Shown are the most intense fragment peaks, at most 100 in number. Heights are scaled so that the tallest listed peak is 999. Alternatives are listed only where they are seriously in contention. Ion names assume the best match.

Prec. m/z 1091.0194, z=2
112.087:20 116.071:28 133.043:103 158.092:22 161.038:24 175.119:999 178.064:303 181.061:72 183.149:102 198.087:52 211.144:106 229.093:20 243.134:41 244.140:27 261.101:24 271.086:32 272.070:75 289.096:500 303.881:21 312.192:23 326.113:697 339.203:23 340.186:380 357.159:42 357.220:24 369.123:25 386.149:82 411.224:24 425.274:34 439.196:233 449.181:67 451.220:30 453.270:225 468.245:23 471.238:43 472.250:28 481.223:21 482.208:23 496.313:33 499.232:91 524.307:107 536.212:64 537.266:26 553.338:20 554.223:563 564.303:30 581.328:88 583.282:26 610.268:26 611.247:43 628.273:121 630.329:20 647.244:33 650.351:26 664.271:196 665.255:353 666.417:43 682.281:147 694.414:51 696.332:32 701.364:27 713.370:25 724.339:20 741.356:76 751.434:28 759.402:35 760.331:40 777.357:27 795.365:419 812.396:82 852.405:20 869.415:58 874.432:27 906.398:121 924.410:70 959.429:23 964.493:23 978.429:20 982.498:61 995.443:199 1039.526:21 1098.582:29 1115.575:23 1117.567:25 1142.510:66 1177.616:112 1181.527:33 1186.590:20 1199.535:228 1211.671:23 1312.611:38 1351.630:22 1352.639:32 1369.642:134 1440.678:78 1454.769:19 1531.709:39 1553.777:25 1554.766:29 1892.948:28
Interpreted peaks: y1 175.119 | y2 326.113 | y3 439.196 | y4 554.223 | y5 682.281 | y6 795.365 | y7 924.410 | y8 995.443 | y9 1142.510 | y10 1199.535 | y11 1312.611 | y12 1369.642 | y13 1440.678 | y17 1892.948 | b2 289.096 | b3 386.149 | b4 499.232 | b5 628.273 | b6 741.356 | b7 812.396 | b8 869.415 | b9 982.498 | b10 1039.526 | b11 1186.590 | y1-NH3 158.092 | y4-H2O 536.212 | y5-H2O 664.271 | y5-NH3 665.255 | y6-H2O 777.357 | y7-H2O 906.398 | y10-H2O 1181.527 | y12-H2O 1351.630 | b2-H2O 271.086 | b2-NH3 272.070 | b3-NH3 369.123 | b4-H2O 481.223 | b4-NH3 482.208 | b5-H2O 610.268 | b5-NH3 611.247 | b6-NH3 724.339 | b9-H2O 964.493 | a1 133.043 | a2 261.101 | a4 471.238 | int PL-CO 183.149 | int PL 211.144 | int LE 243.134 | int QPL 339.203 | int PLE 340.186 | int PLEL 453.270 | int QPLE 468.245 | int PLELA 524.307 | int PLELAG 581.328 | R-NH3 immonium 112.087 | y12-H2O isotope 1352.639
Shortlist:
  C[Carbamidomethyl]QPLELAGLGFAELQDLC[Trioxidation]R - strong
Calculated mass: 2180.0242 Da; Precursor error: +0.0 ppm; Share of listed intensity explained: 81%; Backbone bonds with an ion: 17 of 18; Protein's organism: Homo sapiens; Observed mass: 2180.024 Da; Residues whose order the peaks leave open: C1-Q2

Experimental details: The sample derives from Homo sapiens. Protease used: trypsin. MS/MS on Q Exactive, fragmentation by HCD.